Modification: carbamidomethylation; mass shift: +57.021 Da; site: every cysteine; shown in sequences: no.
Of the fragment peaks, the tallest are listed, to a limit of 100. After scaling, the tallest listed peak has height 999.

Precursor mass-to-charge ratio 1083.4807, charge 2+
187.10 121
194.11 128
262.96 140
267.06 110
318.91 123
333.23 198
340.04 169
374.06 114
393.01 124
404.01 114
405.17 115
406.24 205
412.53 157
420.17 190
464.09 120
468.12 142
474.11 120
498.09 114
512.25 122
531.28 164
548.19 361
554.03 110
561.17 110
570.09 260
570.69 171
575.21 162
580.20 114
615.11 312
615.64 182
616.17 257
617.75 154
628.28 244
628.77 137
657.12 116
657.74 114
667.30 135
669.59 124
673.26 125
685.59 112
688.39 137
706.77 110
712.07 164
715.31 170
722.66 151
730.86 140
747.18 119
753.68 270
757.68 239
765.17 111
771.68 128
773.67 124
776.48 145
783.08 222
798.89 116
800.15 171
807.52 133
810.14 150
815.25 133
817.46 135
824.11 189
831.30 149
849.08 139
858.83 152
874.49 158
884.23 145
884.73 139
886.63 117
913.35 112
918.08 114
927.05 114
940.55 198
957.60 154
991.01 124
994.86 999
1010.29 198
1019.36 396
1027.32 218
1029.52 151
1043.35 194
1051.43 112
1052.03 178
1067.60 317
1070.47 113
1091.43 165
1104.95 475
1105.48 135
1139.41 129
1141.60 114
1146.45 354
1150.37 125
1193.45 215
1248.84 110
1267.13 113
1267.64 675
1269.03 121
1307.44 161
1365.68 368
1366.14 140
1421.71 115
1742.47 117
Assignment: FREDYLWELAEM[Oxidation]M[Oxidation]SGEK
Estimated probability: 0.90
Mods: oxidation on M12 and oxidation on M13 | Error: +1.1 ppm | Matched intensity: 8% | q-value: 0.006 | Protein match: Arsenite-activated ATPase ArsA (Tery_2327, Q112M5) | Order not shown by the fragments: F1-D4, Y5-E8, L9-M13, G15-K17
Fragment assignments: 333.23 (y3) | 420.17 (y4) | 1027.32 (y9) | 548.19 (b4) | 1139.41 (b8) | 531.28 (b4-NH3) | 405.17 (a3)

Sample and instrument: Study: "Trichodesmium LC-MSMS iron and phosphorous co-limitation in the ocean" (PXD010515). Material from Trichodesmium erythraeum IMS101 was analysed. The sample: strain: IMS101. The proteins underwent trypsin digestion. The measurements were made on Orbitrap Fusion. Fragment m/z values are accurate only to about 0.5.